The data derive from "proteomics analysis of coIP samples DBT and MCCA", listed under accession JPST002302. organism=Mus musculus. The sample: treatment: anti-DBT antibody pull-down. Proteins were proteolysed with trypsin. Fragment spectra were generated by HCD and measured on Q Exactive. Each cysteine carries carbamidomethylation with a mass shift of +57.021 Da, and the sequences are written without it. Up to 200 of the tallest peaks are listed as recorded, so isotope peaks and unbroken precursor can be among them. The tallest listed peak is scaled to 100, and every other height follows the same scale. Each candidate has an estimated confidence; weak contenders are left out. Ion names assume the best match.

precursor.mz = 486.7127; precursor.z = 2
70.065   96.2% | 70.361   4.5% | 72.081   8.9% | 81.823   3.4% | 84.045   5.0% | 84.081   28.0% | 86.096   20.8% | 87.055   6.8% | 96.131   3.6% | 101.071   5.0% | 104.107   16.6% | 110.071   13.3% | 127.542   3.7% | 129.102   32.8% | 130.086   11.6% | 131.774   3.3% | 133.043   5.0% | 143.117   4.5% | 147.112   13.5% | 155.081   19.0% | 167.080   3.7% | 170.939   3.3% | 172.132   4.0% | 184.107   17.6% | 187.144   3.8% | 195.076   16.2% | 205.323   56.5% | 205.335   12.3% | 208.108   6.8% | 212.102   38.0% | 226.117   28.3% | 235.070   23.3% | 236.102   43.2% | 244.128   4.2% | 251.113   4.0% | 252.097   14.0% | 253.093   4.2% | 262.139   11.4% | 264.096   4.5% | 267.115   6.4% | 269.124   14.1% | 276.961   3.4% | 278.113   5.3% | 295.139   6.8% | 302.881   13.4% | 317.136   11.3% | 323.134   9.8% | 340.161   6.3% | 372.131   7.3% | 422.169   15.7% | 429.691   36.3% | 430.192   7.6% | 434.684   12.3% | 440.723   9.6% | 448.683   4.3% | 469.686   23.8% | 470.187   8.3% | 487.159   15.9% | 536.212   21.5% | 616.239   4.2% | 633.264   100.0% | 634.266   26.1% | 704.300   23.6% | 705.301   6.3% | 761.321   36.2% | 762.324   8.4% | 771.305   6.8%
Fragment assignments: y1 +K at 147.112; y2 +D at 262.139; y3 +C at 422.169; y4 +N at 536.212; y5 +P at 633.264; y5²⁺ at 317.136; y6 +A at 704.300; y7 +G at 761.321; y8²⁺ +P at 429.691; b2 +NP at 212.102; b3 +G at 269.124; b4 +A at 340.161; y1-H2O at 129.102; y1-NH3 at 130.086; y2-H2O at 244.128; y5-NH3 at 616.239; b2-NH3 at 195.076; b3-H2O at 251.113; b3-NH3 at 252.097; b4-NH3 at 323.134; a1 at 87.055; a2 at 184.107; internal PG at 155.081; internal PGA at 226.117; internal PNC at 372.131; internal PNCD at 487.159; P immonium at 70.065; K-NH3 immonium at 84.081; C(cam) immonium at 133.043; y8²⁺ 13C at 430.192; y5 13C at 634.266; y6 13C at 705.301; y7 13C at 762.324
Proposed sequence: NPGAPNCDK
P(correct): 99%
Theoretical neutral mass: 971.4131 Da; Cleavages seen: 8 of 8; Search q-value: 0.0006; Taxon: Mus musculus; Precursor neutral mass: 971.411 Da